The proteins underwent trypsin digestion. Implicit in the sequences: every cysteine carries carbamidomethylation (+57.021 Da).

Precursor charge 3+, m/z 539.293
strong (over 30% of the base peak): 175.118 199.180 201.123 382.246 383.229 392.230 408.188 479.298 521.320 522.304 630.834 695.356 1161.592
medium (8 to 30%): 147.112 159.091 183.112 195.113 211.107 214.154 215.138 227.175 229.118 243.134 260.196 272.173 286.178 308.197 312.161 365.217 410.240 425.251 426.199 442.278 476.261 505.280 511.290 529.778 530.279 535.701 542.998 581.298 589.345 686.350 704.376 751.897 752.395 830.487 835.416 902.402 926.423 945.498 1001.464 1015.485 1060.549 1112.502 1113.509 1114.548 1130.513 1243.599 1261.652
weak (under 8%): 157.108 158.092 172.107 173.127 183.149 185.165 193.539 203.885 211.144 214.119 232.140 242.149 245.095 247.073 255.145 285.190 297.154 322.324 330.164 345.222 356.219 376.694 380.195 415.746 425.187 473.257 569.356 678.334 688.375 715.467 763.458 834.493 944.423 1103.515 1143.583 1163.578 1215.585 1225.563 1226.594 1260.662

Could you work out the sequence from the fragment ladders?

The 3+ precursor at m/z 539.293 corresponds to a neutral mass of 1614.857 Da.

With water plus a proton (19.018) as the starting point, the y ladder from the C-terminus reads:
y1 147.112: +128.094 = K
y2 260.196: +113.084 = L/I
y ion 715.467: +455.271 = a gap that this step does not resolve
y ion 830.487: +115.020 = D
y ion 945.498: +115.011 = D
y ion 1161.592: +216.094 = a gap, perhaps D + T, or E + S
y ion 1260.662: +99.070 = V
Going from the last y ion to the whole peptide (MH+): 355.20 = a gap that this step does not resolve

b series (read from the N-terminus; start 1.007, a proton):
b2 227.175: +226.168 = perhaps L/I + L/I
b3 356.219: +129.044 = E

Partial sequence: <226.168>EV<216.094>DD<455.271>LK. L = Leu or Ile.

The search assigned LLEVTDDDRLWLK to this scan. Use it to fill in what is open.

Gap 226.168 -> LL (226.168)
Gap 216.094 -> TD (216.075)
Gap 455.271 -> RLW (455.264)
Peptide mass: 1614.862 Da (calculated).

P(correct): 99%
Assigned peaks: 199.180 = a2 | 1161.592 = y9 | 695.356 = y11 2+ | 630.834 = y10 2+ | 686.350 = y11-H2O 2+ | 581.298 = y9 2+ | 147.112 = y1 | 227.175 = b2 | 752.395 = y12 2+ isotope | 751.897 = y12 2+ | 1060.549 = y8 | 260.196 = y2 | 945.498 = y7 | 159.091 = immonium W | 830.487 = y6 | 715.467 = y5 | 1260.662 = y10 | 473.257 = y7 2+ | 1143.583 = y9-H2O | 356.219 = b3 | 415.746 = y6 2+ | 569.356 = RLWL internal | 330.164 = EVT internal